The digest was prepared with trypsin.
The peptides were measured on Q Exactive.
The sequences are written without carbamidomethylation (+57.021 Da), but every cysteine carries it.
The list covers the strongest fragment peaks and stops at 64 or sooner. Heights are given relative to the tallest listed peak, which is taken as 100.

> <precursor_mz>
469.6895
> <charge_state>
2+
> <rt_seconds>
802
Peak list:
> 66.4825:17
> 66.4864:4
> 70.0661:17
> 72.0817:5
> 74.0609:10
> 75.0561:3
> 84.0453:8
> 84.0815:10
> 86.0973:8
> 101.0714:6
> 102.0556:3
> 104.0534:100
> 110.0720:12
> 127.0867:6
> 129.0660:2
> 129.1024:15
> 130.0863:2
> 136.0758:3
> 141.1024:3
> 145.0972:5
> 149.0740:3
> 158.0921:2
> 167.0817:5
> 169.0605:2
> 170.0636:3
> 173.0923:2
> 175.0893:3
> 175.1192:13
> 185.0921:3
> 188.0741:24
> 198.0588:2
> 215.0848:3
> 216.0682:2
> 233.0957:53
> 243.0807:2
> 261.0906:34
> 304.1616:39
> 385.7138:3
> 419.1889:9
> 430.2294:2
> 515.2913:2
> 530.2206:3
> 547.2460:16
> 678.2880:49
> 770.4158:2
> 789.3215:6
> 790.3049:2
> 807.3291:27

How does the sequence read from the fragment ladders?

The uncharged mass of the precursor at m/z 469.6895 (2+) is 937.364 Da.

The y series is read from the C-terminus and starts from water plus a proton (19.018):
y1 175.1192: +156.1014 = R
y2 304.1616: +129.0424 = E
y3 419.1889: +115.0273 = D
y4 547.2460: +128.0571 = Q
y5 678.2880: +131.0420 = M
y6 807.3291: +129.0411 = E
Final y -> MH+: 131.04 = M

Match = MEMQDER, mass (calc.) = 937.363 Da.

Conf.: 99%
Fragment assignments:
ion	m/z
imm E-H2O	84.0453
imm Q	101.0714
imm E	102.0556
imm M	104.0534
y1-NH3	158.0921
y1	175.1192
a2	233.0957
b2-H2O	243.0807
b2	261.0906
y2	304.1616
y3	419.1889
y4-NH3	530.2206
y4	547.2460
y5	678.2880
y6-H2O	789.3215
y6-NH3	790.3049
y6	807.3291